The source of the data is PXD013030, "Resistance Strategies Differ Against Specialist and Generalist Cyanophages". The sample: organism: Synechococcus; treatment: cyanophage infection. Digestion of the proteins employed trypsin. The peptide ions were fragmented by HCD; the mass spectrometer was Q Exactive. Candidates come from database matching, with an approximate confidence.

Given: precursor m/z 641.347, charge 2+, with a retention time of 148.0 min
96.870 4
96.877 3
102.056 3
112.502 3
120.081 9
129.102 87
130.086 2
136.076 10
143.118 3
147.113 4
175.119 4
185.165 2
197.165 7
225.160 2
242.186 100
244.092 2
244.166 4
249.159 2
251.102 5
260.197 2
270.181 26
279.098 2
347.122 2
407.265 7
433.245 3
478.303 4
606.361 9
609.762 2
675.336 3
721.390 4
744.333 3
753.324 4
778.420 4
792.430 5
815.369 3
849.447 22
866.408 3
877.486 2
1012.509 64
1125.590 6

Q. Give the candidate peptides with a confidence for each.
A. [Carbamidomethyl]-VIYGADGAAFLK, probability 85%

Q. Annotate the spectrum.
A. Imm-F at 120.081, a1 at 129.102, y1-NH3 at 130.086, Imm-Y at 136.076, y1 at 147.113, a2 at 242.186, internal-GAD at 244.092, y2 at 260.197, b2 at 270.181, y3 at 407.265, b3 at 433.245, y4 at 478.303, y6 at 606.361, y7 at 721.390, y8 at 792.430, y9 at 849.447, y10 at 1012.509, y11 at 1125.590

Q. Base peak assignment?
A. The peak at m/z 242.186 is a2: the first 2 residues (VI), charge 1+, minus CO.

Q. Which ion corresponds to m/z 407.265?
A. The peak at m/z 407.265 comes from y3, that is, the last 3 residues (FLK), charge 1+.